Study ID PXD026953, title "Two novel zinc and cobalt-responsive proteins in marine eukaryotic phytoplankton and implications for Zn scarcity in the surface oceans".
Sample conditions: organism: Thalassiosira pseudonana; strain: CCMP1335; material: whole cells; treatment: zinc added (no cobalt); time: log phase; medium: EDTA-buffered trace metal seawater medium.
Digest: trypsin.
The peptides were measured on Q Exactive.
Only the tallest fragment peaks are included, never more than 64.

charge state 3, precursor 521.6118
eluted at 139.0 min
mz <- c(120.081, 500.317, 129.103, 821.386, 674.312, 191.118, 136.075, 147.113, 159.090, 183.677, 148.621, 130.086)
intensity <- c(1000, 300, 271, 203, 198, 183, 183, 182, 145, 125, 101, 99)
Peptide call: KPDFDAFIEPQKK
Assignment confidence: 90%
Mods: none | Elemental formula: C73H111N17O21 | Theoretical neutral mass: 1561.8140 Da | Error: -0.3 ppm | Matched intensity: 75% | Bond coverage: 4 of 12 | Neutral mass: 1561.814 Da
Explained peaks: 120.081 [immonium F] | 500.317 [y4] | 129.103 [y1-H2O] | 821.386 [b7] | 674.312 [b6] | 147.113 [y1] | 130.086 [y1-NH3]